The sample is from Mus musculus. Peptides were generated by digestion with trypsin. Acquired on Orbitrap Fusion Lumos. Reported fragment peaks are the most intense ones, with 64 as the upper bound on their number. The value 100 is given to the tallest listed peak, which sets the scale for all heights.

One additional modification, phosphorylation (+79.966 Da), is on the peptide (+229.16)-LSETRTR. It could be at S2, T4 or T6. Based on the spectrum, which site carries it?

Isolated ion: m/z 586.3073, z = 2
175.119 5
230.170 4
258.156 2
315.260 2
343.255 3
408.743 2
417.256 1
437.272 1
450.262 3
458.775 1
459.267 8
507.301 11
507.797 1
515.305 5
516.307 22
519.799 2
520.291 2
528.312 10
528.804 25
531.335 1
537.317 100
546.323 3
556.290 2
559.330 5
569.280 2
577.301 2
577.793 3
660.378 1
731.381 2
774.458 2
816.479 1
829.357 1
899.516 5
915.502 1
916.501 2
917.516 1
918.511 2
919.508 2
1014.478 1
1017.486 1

The residue carrying it is T6: (+229.16)-LSETRT(+79.97)R. It is T6, and not T4, that fits b5++ at 408.743, b4 at 660.378 and b5 at 816.479. ion(s): b5++ at 408.743, b3 at 559.330 and b5 at 816.479 | fits: T6 | does not fit: S2.

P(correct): 98%
Fragment assignments: 175.119 is y1 | 829.357 is y6 | 343.255 is b1 | 559.330 is b3 | 660.378 is b4 | 816.479 is b5 | 408.743 is b5++ | 258.156 is y2-H3PO4 | 515.305 is y4-H3PO4 | 731.381 is y6-H3PO4 | 899.516 is b6-H3PO4 | 450.262 is b6-H3PO4++ | 315.260 is a1 | 531.335 is a3 | 537.317 is precursor-H3PO4++ | 577.301 is precursor-H2O++ | 577.793 is precursor-NH3++ | 230.170 is cleaved tag